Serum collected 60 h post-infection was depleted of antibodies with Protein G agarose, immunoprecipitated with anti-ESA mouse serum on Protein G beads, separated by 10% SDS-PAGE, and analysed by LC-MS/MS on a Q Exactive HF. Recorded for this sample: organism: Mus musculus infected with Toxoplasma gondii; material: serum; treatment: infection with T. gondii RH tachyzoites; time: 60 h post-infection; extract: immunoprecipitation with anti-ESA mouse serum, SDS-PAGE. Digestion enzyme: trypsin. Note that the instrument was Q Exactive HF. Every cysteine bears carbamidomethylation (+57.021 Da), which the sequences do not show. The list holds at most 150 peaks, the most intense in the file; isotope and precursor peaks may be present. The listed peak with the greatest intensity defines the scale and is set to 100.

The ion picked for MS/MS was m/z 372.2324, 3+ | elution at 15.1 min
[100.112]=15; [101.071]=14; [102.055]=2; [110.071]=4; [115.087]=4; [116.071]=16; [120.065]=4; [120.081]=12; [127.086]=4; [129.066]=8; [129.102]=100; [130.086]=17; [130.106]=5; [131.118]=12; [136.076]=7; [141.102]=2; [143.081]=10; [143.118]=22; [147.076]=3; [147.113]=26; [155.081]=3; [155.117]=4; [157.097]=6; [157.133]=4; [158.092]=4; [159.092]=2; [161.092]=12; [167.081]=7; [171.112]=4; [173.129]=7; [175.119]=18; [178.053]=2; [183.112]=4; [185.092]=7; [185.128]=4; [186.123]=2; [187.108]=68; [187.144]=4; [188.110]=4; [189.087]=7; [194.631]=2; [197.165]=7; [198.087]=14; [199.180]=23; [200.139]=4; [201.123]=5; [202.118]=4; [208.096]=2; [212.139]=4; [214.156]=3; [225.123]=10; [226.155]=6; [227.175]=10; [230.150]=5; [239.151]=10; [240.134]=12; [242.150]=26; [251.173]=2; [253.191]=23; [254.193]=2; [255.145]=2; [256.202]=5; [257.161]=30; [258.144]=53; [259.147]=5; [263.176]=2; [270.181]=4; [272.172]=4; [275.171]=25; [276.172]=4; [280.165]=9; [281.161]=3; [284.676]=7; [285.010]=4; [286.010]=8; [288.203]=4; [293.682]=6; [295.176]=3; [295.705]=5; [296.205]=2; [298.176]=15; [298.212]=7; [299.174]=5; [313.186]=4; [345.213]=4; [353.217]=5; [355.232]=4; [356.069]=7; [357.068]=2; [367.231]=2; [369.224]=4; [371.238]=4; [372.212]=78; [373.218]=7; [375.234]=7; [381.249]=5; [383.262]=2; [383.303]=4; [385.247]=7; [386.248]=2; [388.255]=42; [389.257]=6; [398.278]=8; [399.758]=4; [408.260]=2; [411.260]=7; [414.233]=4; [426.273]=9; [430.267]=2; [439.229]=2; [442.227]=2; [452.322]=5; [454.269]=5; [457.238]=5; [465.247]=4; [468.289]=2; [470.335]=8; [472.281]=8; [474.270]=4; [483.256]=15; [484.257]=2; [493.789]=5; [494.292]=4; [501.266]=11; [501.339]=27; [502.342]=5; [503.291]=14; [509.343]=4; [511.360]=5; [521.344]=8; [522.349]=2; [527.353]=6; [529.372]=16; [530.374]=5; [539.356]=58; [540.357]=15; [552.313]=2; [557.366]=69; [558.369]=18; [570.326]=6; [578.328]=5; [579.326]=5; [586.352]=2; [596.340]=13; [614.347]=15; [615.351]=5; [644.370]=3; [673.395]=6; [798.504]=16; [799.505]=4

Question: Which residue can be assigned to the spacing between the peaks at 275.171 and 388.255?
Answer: The distance between the peaks is 113.084, which fits the residue mass of leucine or isoleucine (L/I), 113.084.

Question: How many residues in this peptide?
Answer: 10 amino acid residues.

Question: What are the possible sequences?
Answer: STKPSLLIQK
Match probability: 99%

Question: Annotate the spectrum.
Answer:
147.113	y1
275.171	y2
388.255	y3
194.631	y3++
501.339	y4
251.173	y4++
798.504	y7
399.758	y7++
189.087	b2
159.092	b3++
414.233	b4
501.266	b5
614.347	b6
129.102	y1-H2O
130.086	y1-NH3
257.161	y2-H2O
258.144	y2-NH3
299.174	b3-H2O
483.256	b5-H2O
596.340	b6-H2O
161.092	a2
586.352	a6
280.165	internal PSL-H2O
295.176	internal KPS-H2O
298.176	internal PSL
313.186	internal KPS
355.232	internal LIQ
411.260	internal PSLL
426.273	internal KPSL
101.071	imm(Q)
130.106	y1-H2O M+1
259.147	y2-NH3 M+1
276.172	y2 M+1
389.257	y3 M+1
484.257	b5-H2O M+1
502.342	y4 M+1
615.351	b6 M+1
799.505	y7 M+1

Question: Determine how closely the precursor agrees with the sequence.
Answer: The m/z should be 372.2325 in theory, so the error is -0.3 ppm.